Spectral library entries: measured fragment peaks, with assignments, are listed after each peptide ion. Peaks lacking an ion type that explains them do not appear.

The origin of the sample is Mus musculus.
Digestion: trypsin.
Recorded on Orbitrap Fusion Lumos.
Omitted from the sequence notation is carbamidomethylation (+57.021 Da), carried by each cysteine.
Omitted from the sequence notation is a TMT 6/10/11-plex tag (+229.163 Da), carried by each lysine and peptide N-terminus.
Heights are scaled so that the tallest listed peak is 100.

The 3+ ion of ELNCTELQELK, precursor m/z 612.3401
133.043 12 imm. C(cam)
230.171 79 tag ion
359.213 29 b1
376.276 100 y1
472.297 43 b2
489.360 48 y2
586.340 41 b3
600.392 10 y3-H2O
618.402 40 y3
718.376 15 a4
729.434 16 y4-NH3
746.371 17 b4
746.460 23 y4
819.422 8 a5
829.407 11 b5-H2O
847.417 18 b5
859.545 9 y5
948.465 17 a6
976.459 38 b6
Reliability: very high

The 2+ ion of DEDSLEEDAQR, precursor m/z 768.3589
175.119 59 y1
230.170 32 tag ion
303.178 24 y2
374.215 100 y3
474.243 19 b2
589.268 34 b3
676.299 31 b4
918.424 36 b6
947.443 20 y8
1162.488 35 b8
Reliability: very high

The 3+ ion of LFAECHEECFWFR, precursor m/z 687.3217
120.081 45 imm. F
133.043 23 imm. C(cam)
159.092 18 imm. W
175.119 75 y1
230.171 100 tag ion
343.255 29 b1
490.324 29 b2
561.361 32 b3
690.403 46 b4
822.439 19 a5
850.434 26 b5
944.409 18 y6
1073.451 21 y7
Reliability: very high

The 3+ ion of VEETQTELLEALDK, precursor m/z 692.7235
230.171 94 tag ion
243.134 15 internal EL
329.239 15 b1
376.277 100 y1
458.281 15 b2
491.304 65 y2
587.325 40 b3
604.387 38 y3
670.362 14 b4-H2O
675.425 43 y4
688.372 38 b4
804.467 29 y5
816.431 39 b5
899.466 16 b6-H2O
917.481 16 b6
1046.521 73 b7
Reliability: very high

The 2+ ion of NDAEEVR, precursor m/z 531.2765
158.093 24 y1-NH3
175.119 100 y1
230.171 27 tag ion
257.161 9 y2-NH3
274.188 44 y2
403.231 8 y3
459.242 27 b2
603.312 23 y5
631.327 7 a4
659.322 25 b4
760.370 11 a5
788.365 34 b5
Reliability: high

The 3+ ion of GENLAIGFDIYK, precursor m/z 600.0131
120.081 47 imm. F
136.076 26 imm. Y
230.171 100 tag ion
263.103 8 internal FD
320.125 9 internal GFD
376.277 74 y1
416.235 9 b2
530.278 64 b3
539.340 83 y2
615.367 26 a4
643.362 70 b4
652.424 21 y3
686.406 13 a5
714.400 90 b5
767.451 20 y4
827.483 11 b6
884.504 20 b7
971.541 8 y6
1146.599 10 b9
Reliability: very high